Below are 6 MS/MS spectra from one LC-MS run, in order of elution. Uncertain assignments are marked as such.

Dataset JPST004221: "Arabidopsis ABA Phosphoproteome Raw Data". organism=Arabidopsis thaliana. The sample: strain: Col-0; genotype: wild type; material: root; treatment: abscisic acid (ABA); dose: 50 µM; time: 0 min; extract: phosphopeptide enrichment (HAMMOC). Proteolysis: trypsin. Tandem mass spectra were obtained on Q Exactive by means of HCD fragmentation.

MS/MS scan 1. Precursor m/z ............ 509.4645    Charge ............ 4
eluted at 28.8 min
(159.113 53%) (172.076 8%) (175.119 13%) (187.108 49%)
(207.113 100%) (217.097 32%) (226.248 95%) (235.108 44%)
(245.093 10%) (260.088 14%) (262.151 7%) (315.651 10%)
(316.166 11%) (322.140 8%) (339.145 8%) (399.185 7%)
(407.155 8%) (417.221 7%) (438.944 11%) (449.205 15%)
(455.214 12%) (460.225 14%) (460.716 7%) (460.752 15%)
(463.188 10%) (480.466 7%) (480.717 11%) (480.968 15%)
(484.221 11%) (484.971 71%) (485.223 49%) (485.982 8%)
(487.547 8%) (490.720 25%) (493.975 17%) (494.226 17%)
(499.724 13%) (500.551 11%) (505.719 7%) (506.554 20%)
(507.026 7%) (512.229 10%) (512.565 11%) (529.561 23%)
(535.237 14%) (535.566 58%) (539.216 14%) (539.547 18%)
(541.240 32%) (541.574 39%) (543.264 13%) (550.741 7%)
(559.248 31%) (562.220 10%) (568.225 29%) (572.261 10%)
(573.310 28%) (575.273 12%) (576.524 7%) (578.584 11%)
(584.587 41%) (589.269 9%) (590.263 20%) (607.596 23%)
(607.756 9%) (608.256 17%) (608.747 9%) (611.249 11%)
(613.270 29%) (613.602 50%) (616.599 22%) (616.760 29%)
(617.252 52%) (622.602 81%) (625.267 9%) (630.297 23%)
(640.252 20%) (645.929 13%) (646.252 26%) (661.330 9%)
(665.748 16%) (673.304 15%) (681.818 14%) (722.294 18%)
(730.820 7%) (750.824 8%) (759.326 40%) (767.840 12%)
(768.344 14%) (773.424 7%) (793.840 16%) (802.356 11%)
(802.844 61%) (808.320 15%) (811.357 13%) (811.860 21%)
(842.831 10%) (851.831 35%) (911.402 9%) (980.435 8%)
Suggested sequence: VSFS(+79.97)GDLNHSGSHSGSHSR [65%]; or VS(+79.97)FSGDLNHSGSHSGSHSR [20%]; or VSFSGDLNHS(+79.97)GSHSGSHSR [15%]
The doubt is over which residue is modified.
Precursor neutral mass: 2033.829 Da
What each peak is (top candidate):
* 484.97 = precursor-H3PO4⁴⁺
* 159.11 = a2
* 485.22 = precursor-H3PO4⁴⁺ iso1
* 187.11 = b2
* 235.11 = y4-NH3²⁺
* 759.33 = y15-NH3²⁺
* 559.25 = y11-H2O²⁺
* 616.76 = y12-NH3²⁺
* 613.27 = y6-NH3
* 490.72 = y10-H2O²⁺
* 630.30 = y6
* 673.30 = y13-NH3²⁺
* 768.34 = y15²⁺ iso1
* 681.82 = y13²⁺
* 645.93 = y18³⁺
* 175.12 = y1
* 543.26 = y5
* 499.72 = y10²⁺
* 767.84 = y15²⁺
* 802.36 = y16-H3PO4²⁺
* 512.57 = y15³⁺ iso1
* 316.17 = b3-H2O
* 512.23 = y15³⁺
* 315.65 = y6²⁺
* 842.83 = y16-NH3²⁺
* 911.40 = y9
* 980.44 = y10-H2O
* 262.15 = y2
* 730.82 = y14-NH3²⁺

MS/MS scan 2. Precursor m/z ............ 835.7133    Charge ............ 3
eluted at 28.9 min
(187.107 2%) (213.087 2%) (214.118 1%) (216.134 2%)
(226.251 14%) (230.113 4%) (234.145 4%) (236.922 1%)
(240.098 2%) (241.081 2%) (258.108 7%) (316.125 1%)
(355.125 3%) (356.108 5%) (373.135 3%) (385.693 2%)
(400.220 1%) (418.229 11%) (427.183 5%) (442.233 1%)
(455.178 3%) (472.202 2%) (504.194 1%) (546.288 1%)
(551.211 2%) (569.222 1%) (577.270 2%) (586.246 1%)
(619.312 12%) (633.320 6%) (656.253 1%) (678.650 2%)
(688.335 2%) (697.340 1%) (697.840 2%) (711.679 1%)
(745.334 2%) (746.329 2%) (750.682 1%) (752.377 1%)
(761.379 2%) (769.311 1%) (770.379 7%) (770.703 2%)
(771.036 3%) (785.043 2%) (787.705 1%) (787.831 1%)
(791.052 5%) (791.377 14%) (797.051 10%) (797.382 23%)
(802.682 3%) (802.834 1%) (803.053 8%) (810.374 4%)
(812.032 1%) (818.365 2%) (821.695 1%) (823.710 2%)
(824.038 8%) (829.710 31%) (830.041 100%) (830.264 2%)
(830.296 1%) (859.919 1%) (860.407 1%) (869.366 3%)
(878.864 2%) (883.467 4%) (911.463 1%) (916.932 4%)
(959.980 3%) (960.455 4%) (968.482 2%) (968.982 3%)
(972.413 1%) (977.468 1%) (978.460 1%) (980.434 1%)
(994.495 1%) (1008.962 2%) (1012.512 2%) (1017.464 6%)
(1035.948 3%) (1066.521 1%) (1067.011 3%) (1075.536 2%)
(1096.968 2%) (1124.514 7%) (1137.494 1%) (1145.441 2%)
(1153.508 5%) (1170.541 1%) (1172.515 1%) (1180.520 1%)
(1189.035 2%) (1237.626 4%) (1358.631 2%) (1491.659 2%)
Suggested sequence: QEDVNSNVKSS(+79.97)PQEIHSQPSSK [75%]; or QEDVNSNVKS(+79.97)SPQEIHSQPSSK [25%]
The doubt is over which residue is modified.
Precursor neutral mass: 2504.118 Da
What each peak is (top candidate):
* 830.04 = precursor-NH3³⁺
* 829.71 = precursor-H2O³⁺
* 619.31 = y11²⁺
* 418.23 = y4
* 803.05 = precursor-H3PO4³⁺
* 770.38 = y7
* 258.11 = b2
* 1124.51 = y20²⁺
* 1017.46 = y18²⁺
* 633.32 = y6
* 356.11 = b3-NH3
* 230.11 = a2
* 810.37 = y14²⁺
* 916.93 = y16²⁺
* 234.15 = y2
* 883.47 = y8
* 960.46 = y17²⁺
* 1237.63 = y11
* 869.37 = b8-NH3
* 455.18 = b4-NH3
* 1035.95 = b18-NH3²⁺
* 373.14 = b3
* 1067.01 = y19²⁺
* 355.13 = b3-H2O
* 968.98 = y18-H3PO4²⁺ iso1
* 746.33 = y13²⁺
* 241.08 = b2-NH3
* 1012.51 = y9
* 385.69 = y7²⁺
* 216.13 = y2-H2O
* 1008.96 = y18-NH3²⁺
* 1491.66 = y13
* 761.38 = y14-H3PO4²⁺
* 1189.04 = y21²⁺
* 1075.54 = y20-H3PO4²⁺
* 472.20 = b4
* 697.84 = y13-H3PO4²⁺ iso1
* 968.48 = y18-H3PO4²⁺
* 240.10 = b2-H2O
* 656.25 = b6-NH3
* 1170.54 = b11-H3PO4
* 752.38 = y7-H2O
* 697.34 = y13-H3PO4²⁺
* 400.22 = y4-H2O
* 586.25 = b5
* 546.29 = y5
* 911.46 = y17-H3PO4²⁺
* 316.13 = int NSN
* 994.50 = y9-H2O
* 859.92 = y15²⁺
* 1180.52 = y21-NH3²⁺
* 802.83 = b14-H2O²⁺
* 769.31 = b7-H2O
* 442.23 = y8²⁺
* 980.43 = b17²⁺
* 569.22 = b5-NH3
* 214.12 = int VN

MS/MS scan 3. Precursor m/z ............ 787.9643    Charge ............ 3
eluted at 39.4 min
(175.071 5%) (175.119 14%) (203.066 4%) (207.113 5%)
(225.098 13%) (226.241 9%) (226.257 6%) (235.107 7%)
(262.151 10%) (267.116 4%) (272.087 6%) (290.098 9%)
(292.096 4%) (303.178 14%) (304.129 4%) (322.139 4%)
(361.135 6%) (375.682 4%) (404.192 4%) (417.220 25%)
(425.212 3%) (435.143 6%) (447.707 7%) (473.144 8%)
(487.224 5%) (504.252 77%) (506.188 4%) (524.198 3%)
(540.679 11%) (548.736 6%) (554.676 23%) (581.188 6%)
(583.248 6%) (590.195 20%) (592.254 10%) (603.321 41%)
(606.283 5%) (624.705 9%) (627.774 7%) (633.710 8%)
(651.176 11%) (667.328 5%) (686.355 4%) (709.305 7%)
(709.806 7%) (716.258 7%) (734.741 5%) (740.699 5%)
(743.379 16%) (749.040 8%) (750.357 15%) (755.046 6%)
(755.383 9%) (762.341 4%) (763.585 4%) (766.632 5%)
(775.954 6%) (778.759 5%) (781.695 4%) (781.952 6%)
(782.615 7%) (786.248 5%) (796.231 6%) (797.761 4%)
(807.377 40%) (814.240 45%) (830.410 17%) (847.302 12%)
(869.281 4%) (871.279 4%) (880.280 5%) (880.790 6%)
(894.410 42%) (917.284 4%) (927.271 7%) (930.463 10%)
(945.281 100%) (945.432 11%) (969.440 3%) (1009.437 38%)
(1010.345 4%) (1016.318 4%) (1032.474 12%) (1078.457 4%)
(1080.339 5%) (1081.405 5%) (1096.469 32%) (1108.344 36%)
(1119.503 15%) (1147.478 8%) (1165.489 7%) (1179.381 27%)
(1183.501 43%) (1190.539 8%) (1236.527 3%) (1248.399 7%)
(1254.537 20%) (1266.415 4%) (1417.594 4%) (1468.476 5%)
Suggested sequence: SHS(+79.97)GSDYMYASSDSGM(+15.99)VSNQR [60%]; or SHSGS(+79.97)DYMYASSDSGM(+15.99)VSNQR [40%]
The doubt is over which residue is modified.
Precursor neutral mass: 2360.871 Da
What each peak is (top candidate):
* 945.28 = b8
* 504.25 = y4
* 814.24 = b7
* 1183.50 = y11
* 894.41 = y8
* 603.32 = y5
* 807.38 = y7
* 1009.44 = y9
* 1108.34 = b9
* 1096.47 = y10
* 1179.38 = b10
* 417.22 = y3
* 554.68 = b9²⁺
* 1254.54 = y12
* 590.20 = b10²⁺
* 830.41 = y8-CH4SO
* 743.38 = y7-CH4SO
* 1119.50 = y11-CH4SO
* 750.36 = y6
* 303.18 = y2
* 175.12 = y1
* 225.10 = b2
* 847.30 = b8-H3PO4
* 1032.47 = y10-CH4SO
* 651.18 = b6
* 945.43 = y9-CH4SO
* 592.25 = y11²⁺
* 290.10 = int SSD
* 624.71 = b11-H2O²⁺
* 633.71 = b11²⁺
* 473.14 = b8²⁺
* 1190.54 = y12-CH4SO
* 447.71 = y8²⁺
* 235.11 = int YA
* 927.27 = b8-H2O
* 1165.49 = y11-H2O
* 709.81 = y13²⁺ iso1
* 627.77 = y12²⁺
* 716.26 = b7-H3PO4
* 1248.40 = b11-H2O
* 709.31 = y13²⁺
* 796.23 = b7-H2O
* 548.74 = y10²⁺
* 272.09 = int SSD-H2O
* 581.19 = b10-H2O²⁺
* 361.14 = int ASSD
* 583.25 = y11-H2O²⁺
* 734.74 = b13²⁺
* 880.28 = b16²⁺
* 1081.41 = b10-H3PO4
* 766.63 = precursor-CH4SO³⁺
* 487.22 = y4-NH3
* 786.25 = a7
* 1468.48 = b13
* 175.07 = int SS
* 207.11 = int YA-CO
* 917.28 = a8
* 404.19 = y7²⁺
* 797.76 = b15-H2O²⁺
* 1078.46 = y10-H2O
* 871.28 = b16-H2O²⁺
* 203.07 = int SD
* 1417.59 = y13
* 1266.42 = b11
* 292.10 = int SGM(+15.99)
* 375.68 = y6²⁺
* 322.14 = int YAS
* 304.13 = int YAS-H2O
* 686.36 = y6-CH4SO
* 1236.53 = y12-H2O

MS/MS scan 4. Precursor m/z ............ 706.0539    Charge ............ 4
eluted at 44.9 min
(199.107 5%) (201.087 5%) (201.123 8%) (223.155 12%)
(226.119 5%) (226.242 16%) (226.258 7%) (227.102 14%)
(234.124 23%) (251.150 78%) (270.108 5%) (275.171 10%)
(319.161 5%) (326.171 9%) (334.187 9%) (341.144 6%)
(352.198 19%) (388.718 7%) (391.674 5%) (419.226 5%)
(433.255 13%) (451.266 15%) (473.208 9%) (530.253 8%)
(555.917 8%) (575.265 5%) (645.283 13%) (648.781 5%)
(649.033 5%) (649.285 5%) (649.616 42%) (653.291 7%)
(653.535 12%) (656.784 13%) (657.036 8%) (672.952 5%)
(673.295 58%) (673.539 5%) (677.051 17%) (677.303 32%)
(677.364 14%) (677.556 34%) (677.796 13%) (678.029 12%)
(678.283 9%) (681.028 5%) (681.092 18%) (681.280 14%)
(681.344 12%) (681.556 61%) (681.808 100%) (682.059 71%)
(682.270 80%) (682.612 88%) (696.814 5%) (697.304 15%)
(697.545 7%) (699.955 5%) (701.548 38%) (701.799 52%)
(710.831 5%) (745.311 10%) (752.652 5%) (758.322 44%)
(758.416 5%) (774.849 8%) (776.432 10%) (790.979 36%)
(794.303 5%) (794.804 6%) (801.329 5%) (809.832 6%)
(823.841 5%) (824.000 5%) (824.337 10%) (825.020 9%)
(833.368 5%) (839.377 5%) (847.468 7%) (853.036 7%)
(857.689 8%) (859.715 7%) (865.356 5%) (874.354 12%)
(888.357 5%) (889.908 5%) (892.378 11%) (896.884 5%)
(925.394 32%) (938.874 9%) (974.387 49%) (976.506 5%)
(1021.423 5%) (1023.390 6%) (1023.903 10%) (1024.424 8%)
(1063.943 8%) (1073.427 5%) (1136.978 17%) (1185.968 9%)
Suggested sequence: LHTVPEVAEEEGDKDEYHDAS(+79.97)DKQ [99%]
Precursor neutral mass: 2820.186 Da
Order not shown by the fragments: L1-H2, P5-E6, G12-E16, Y17-D22
What each peak is:
* 681.81 = precursor-H3PO4⁴⁺ iso1
* 251.15 = b2
* 682.06 = precursor-H3PO4⁴⁺ iso2
* 681.56 = precursor-H3PO4⁴⁺
* 701.80 = precursor-NH3⁴⁺
* 974.39 = y17-H3PO4²⁺
* 701.55 = precursor-H2O⁴⁺
* 790.98 = y20³⁺
* 352.20 = b3
* 1136.98 = y20-H3PO4²⁺
* 451.27 = b4
* 677.36 = b6
* 645.28 = y6-H3PO4
* 433.26 = b4-H2O
* 874.35 = y15-H3PO4²⁺
* 223.16 = a2
* 892.38 = b23³⁺
* 275.17 = y2
* 776.43 = b7
* 745.31 = y13-H3PO4²⁺
* 824.34 = y21³⁺ iso1
* 1185.97 = y20²⁺
* 938.87 = y16-H3PO4²⁺
* 473.21 = y8-H3PO4²⁺
* 334.19 = b3-H2O
* 326.17 = int VPE
* 530.25 = y5-H3PO4
* 857.69 = y22³⁺
* 847.47 = b8
* 388.72 = b7²⁺
* 1023.39 = y17²⁺
* 809.83 = y14-H3PO4²⁺
* 794.80 = y13²⁺ iso1
* 889.91 = b16²⁺
* 976.51 = b9
* 824.00 = y21³⁺
* 758.42 = b7-H2O
* 391.67 = y7-H3PO4²⁺
* 794.30 = y13²⁺

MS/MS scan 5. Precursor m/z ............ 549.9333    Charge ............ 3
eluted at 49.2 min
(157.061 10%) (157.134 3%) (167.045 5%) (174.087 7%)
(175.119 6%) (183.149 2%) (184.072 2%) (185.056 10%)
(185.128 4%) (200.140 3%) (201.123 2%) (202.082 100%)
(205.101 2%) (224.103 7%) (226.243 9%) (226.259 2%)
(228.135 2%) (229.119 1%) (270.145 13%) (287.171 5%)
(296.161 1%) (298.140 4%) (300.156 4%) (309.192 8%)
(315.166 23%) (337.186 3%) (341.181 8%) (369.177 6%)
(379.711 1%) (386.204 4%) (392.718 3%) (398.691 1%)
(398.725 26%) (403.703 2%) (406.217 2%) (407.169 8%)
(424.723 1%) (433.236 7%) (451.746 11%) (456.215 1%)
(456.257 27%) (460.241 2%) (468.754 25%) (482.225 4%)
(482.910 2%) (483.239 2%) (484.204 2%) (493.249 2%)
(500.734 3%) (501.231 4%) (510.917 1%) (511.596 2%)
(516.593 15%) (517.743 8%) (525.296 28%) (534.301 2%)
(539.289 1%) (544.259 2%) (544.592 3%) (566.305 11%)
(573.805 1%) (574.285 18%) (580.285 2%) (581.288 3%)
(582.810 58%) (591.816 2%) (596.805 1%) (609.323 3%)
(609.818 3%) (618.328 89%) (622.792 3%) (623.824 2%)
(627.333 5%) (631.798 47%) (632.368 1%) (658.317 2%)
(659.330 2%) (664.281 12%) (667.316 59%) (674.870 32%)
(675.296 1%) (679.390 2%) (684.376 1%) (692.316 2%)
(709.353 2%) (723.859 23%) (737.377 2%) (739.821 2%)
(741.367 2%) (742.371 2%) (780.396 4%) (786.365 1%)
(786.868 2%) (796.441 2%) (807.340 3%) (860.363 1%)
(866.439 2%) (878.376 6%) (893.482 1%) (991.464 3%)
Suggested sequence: SNIADLAS(+79.97)PSRPPSR [99%]
Precursor neutral mass: 1646.778 Da
Order not shown by the fragments: S1-N2, P9-R11, P12-S14
What each peak is:
* 202.08 = b2
* 618.33 = y12-H3PO4²⁺
* 667.32 = y12²⁺
* 582.81 = y11-H3PO4²⁺
* 631.80 = y11²⁺
* 674.87 = y13-H3PO4²⁺
* 525.30 = y10-H3PO4²⁺
* 456.26 = y4
* 398.73 = y7²⁺
* 468.75 = y9-H3PO4²⁺
* 315.17 = b3
* 723.86 = y13²⁺
* 574.29 = y10²⁺
* 185.06 = b2-NH3
* 517.74 = y9²⁺
* 174.09 = a2
* 433.24 = y8-H3PO4²⁺
* 175.12 = y1
* 369.18 = b4-NH3
* 287.17 = a3
* 482.23 = y8²⁺
* 386.20 = b4
* 298.14 = b3-NH3
* 501.23 = b5
* 185.13 = int IA
* 300.16 = int IAD
* 544.59 = precursor-NH3³⁺ iso1
* 157.13 = int IA-CO
* 200.14 = int NI-CO
* 622.79 = y11-H2O²⁺
* 544.26 = precursor-NH3³⁺
* 483.24 = y13³⁺ iso1
* 658.32 = y12-H2O²⁺
* 482.91 = y13³⁺
* 796.44 = y7
* 228.14 = int NI
* 484.20 = b5-NH3
* 184.07 = b2-H2O
* 201.12 = int DL-CO
* 229.12 = int DL

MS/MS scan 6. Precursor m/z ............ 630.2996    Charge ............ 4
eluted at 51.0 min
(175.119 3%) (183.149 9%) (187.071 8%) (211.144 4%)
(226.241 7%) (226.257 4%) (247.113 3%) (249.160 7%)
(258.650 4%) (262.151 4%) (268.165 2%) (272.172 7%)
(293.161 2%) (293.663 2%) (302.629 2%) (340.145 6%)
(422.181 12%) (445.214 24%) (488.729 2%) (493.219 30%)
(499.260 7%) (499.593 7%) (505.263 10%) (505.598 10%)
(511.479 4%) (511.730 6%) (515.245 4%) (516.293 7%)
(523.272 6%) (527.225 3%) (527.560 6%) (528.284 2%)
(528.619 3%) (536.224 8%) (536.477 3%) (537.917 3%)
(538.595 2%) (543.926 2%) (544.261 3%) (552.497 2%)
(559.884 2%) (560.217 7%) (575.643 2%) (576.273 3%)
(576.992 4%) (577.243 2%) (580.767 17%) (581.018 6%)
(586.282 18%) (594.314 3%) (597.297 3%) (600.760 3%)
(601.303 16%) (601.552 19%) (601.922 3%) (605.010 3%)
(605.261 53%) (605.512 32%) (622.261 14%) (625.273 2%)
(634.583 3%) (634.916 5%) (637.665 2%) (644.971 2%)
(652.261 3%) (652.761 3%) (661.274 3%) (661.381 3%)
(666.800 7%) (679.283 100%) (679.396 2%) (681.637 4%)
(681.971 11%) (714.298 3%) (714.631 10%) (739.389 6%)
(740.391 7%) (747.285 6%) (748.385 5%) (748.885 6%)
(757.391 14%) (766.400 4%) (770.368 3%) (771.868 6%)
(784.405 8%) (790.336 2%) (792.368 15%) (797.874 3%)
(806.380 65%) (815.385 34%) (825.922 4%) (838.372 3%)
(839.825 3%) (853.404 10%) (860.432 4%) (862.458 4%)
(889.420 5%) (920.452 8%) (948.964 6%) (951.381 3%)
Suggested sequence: KQEEAPST(+79.97)PQRPLSPLGEAC(+57.02)SR [95%]
Precursor neutral mass: 2517.169 Da
Order not shown by the fragments: K1-E4, P6-S7, P9-R11, P12-L13
What each peak is:
* 679.28 = y6
* 806.38 = b14-H2O²⁺
* 815.39 = b14²⁺
* 493.22 = y4
* 445.21 = y8²⁺
* 586.28 = b5
* 792.37 = y7
* 622.26 = y5
* 422.18 = y3
* 853.40 = b8-H3PO4
* 183.15 = int PL-CO
* 187.07 = int GE
* 920.45 = b16²⁺
* 784.41 = y14²⁺
* 666.80 = b11²⁺
* 948.96 = b17²⁺
* 340.15 = y6²⁺
* 523.27 = y14³⁺
* 771.87 = b13²⁺
* 889.42 = y8
* 262.15 = y2
* 211.14 = int PL
* 766.40 = b14-H3PO4²⁺
* 515.25 = b4
* 825.92 = y15-H3PO4²⁺
* 175.12 = y1
* 247.11 = y4²⁺
* 951.38 = b8
* 661.27 = y6-H2O
* 770.37 = b7
* 544.26 = b14³⁺ iso1
* 576.27 = b15³⁺
* 302.63 = y5-H2O²⁺
* 488.73 = y9²⁺
* 543.93 = b14³⁺
* 268.17 = int PLG
* 644.97 = y17³⁺